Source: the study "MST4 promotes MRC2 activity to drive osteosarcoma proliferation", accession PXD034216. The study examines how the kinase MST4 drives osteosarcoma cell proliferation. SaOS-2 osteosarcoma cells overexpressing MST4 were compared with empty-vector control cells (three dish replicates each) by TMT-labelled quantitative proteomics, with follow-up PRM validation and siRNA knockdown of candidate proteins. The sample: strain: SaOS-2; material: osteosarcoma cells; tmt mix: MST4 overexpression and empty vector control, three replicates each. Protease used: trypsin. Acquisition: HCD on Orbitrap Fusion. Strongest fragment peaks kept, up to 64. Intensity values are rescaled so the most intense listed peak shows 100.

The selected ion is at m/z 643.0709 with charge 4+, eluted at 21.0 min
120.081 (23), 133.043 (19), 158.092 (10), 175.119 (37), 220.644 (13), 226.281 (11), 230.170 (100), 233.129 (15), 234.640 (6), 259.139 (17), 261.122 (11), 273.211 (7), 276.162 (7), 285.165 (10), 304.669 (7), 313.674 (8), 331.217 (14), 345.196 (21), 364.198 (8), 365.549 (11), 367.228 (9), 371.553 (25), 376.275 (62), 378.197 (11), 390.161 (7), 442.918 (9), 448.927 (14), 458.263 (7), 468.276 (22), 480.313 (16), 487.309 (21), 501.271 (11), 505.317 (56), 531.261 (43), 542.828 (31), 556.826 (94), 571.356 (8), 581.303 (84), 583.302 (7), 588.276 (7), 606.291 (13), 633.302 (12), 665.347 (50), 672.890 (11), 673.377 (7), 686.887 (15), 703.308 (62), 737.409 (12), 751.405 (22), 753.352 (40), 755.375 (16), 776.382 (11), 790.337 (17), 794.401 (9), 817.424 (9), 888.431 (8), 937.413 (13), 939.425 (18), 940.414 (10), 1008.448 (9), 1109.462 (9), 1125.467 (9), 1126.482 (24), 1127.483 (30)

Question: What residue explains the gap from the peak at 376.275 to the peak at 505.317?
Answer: Between the peaks lies a gap of 129.042, matching glutamate (E), for which the residue mass is 129.043.

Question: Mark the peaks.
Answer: 376.275 (y1 +K[TMT6plex]); 505.317 (y2 +E); 665.347 (y3 +C[Carbamidomethyl]); 331.217 (b1 +[TMT6plex]-T); 468.276 (b2 +H); 234.640 (b2 2+); 285.165 (b3 2+ +T); 313.674 (b4 2+ +G); 378.197 (b5 2+ +E); 556.826 (b6 2+ +K[TMT6plex]); 371.553 (b6 3+); 686.887 (b8 2+ +PY); 458.263 (b8 3+); 751.405 (b9 2+ +E); 501.271 (b9 3+); 487.309 (y2-H2O); 776.382 (y4-H2O); 276.162 (b3-H2O 2+); 304.669 (b4-H2O 2+); 133.043 (C(cam) immonium); 230.170 (whole tag)

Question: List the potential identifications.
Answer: [TMT6plex]-THTGEK[TMT6plex]PYEC[Carbamidomethyl]NEC[Carbamidomethyl]EK[TMT6plex]
Confidence: very high, 99%

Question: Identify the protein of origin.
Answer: Zinc finger protein 37 homolog (ZFP37, Q9Y6Q3), residues 566 to 580.